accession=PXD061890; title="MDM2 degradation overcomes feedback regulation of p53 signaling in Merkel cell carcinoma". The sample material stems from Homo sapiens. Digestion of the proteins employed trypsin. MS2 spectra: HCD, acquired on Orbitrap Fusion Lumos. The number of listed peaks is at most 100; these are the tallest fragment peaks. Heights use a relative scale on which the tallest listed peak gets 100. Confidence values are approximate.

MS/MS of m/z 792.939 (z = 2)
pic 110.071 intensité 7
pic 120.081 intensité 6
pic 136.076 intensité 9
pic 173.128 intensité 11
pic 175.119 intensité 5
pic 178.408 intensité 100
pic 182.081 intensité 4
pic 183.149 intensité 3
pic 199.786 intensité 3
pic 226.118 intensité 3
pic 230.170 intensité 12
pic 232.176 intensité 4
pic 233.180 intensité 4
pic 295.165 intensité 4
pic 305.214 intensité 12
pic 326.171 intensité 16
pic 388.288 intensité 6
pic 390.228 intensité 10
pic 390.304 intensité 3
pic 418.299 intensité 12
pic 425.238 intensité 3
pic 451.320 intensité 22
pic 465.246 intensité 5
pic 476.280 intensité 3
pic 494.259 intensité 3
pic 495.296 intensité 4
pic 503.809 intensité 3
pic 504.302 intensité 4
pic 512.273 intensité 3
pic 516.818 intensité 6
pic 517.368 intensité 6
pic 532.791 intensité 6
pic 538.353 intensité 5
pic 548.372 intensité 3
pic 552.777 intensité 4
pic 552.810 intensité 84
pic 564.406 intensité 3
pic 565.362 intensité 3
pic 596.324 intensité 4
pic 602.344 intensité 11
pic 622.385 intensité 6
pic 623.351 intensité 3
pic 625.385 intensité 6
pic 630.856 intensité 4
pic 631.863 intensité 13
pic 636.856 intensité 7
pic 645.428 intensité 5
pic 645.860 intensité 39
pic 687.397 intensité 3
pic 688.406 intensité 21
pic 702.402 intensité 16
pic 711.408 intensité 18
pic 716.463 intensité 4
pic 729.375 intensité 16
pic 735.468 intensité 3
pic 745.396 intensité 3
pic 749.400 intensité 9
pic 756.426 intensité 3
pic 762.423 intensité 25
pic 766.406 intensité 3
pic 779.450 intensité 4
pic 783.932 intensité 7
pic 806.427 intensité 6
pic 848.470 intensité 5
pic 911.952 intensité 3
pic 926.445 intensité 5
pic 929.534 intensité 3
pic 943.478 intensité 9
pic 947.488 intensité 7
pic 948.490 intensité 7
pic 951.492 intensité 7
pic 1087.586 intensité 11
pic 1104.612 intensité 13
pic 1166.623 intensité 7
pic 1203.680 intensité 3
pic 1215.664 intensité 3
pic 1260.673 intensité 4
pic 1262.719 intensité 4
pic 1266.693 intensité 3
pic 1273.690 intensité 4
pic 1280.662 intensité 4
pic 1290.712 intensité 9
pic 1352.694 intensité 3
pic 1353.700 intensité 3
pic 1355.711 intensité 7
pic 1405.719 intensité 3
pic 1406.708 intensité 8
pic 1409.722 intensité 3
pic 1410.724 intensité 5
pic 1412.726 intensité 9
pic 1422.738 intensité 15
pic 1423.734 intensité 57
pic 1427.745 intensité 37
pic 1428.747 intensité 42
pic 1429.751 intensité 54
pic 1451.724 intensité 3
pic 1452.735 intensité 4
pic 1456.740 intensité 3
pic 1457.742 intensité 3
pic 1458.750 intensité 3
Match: (tmtpro)-NGFRPLDVSLY (0.99)
Modified residues: a TMTpro tag on the N-terminus; Calculated mass: 1583.8632 Da; Source protein: La-related protein 4B (LARP4B, Q92615); Protein's organism: Homo sapiens; Order taken from the database: P5-L6
Explained peaks:
182.081 y1
295.165 y2
806.427 y7
1166.623 y10
476.280 b2
623.351 b3
779.450 b4
495.296 b6++
1104.612 b7
552.810 b7++
1203.680 b8
602.344 b8++
1290.712 b9
645.860 b9++
702.402 b10++
762.423 b4-NH3
1087.586 b7-NH3
1273.690 b9-NH3
636.856 b9-H2O++
1262.719 a9
783.932 parent-H2O++
326.171 internal PLD
425.238 internal PLDV
512.273 internal PLDVS
120.081 Imm-F
136.076 Imm-Y
305.214 tag ion